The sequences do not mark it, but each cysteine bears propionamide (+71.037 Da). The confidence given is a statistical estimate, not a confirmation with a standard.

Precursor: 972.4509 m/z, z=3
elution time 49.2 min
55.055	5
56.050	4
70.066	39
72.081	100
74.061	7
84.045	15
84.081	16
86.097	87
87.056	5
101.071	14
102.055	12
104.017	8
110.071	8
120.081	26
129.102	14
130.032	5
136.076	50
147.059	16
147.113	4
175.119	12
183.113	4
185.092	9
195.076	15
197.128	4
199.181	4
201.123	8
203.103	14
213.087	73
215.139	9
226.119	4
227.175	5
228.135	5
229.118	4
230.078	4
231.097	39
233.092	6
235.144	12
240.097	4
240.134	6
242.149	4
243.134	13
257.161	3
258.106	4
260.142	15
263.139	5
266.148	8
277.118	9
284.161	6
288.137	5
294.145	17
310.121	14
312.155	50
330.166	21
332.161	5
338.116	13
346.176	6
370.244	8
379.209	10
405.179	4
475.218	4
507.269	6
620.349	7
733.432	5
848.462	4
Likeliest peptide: ETVYCLNDDDETEVLKEDIIQGFR
Estimated confidence: probable
Modifications: only the fixed ones; Formula: C125H195N31O47S; Theoretical neutral mass: 2914.3542 Da; Backbone bonds with an ion: 8 of 23; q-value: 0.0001; Measured neutral mass: 2914.331 Da
Explained peaks:
175.12	y1
379.21	y3
507.27	y4
620.35	y5
733.43	y6
848.46	y7
231.10	b2
330.17	b3
213.09	b2-H2O
312.16	b3-H2O
475.22	b4-H2O
102.06	a1
203.10	a2
183.11	int. TV-H2O
199.18	int. II-CO
201.12	int. TV
227.18	int. II
228.14	int. LN
229.12	int. EV
230.08	int. ND
235.14	int. VY-CO
242.15	int. IQ
260.14	int. CL-CO
263.14	int. VY
288.14	int. CL
310.12	int. YC-CO
338.12	int. YC
72.08	Imm-V
74.06	Imm-T
84.05	Imm-E-H2O
84.08	Imm-K-NH3
86.10	Imm-L/I
87.06	Imm-N
101.07	Imm-Q
120.08	Imm-F
136.08	Imm-Y

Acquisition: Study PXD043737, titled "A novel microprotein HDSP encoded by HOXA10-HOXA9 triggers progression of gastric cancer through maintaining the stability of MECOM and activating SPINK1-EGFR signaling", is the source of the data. The sample material stems from Homo sapiens. Cleavage enzyme: trypsin. Instrument = Q Exactive HF; fragmentation = HCD.